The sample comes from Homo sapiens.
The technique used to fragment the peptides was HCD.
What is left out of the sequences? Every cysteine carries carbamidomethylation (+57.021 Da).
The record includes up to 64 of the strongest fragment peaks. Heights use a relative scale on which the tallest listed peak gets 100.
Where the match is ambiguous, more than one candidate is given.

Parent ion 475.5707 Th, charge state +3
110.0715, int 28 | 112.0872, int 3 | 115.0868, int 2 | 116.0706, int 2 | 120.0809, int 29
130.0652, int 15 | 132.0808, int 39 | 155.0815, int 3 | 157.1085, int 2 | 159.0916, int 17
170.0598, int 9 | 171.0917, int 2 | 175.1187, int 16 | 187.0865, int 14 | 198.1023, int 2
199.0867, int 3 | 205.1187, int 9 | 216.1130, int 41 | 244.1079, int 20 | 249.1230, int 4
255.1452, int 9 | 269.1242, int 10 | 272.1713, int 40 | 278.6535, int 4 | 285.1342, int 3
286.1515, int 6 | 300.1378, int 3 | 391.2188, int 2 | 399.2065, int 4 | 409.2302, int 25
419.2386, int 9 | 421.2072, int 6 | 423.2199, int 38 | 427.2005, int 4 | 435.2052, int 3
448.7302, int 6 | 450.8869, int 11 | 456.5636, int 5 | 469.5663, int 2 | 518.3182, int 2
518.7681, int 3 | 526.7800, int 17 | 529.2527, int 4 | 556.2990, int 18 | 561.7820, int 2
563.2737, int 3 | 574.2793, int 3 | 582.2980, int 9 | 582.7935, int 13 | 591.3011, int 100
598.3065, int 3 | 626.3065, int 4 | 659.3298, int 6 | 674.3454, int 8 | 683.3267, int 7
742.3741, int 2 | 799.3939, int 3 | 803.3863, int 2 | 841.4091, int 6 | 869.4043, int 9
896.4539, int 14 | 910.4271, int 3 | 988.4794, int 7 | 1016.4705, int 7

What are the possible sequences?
{"GWERPGWFHPR": 0.99}

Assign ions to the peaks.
{"591.3011": "y9^2", "216.1130": "a2", "272.1713": "y2", "120.0809": "immonium F", "110.0715": "immonium H", "409.2302": "y3", "244.1079": "b2", "556.2990": "y4", "159.0916": "immonium W", "526.7800": "y8^2", "175.1187": "y1", "896.4539": "y7", "582.7935": "y9-NH3^2", "205.1187": "y3^2", "869.4043": "b7", "582.2980": "y9-H2O^2", "255.1452": "y2-NH3", "1016.4705": "b8", "988.4794": "a8", "683.3267": "b6", "841.4091": "a7", "448.7302": "y7^2", "286.1515": "internal ER", "456.5636": "y10^3", "278.6535": "y4^2", "626.3065": "b5", "529.2527": "b4", "155.0815": "internal PG", "285.1342": "internal FH", "112.0872": "immonium R-NH3", "435.2052": "b7^2", "799.3939": "y6", "598.3065": "a5", "742.3741": "y5", "469.5663": "prec-H2O^3", "157.1085": "y1-H2O", "391.2188": "y3-H2O"}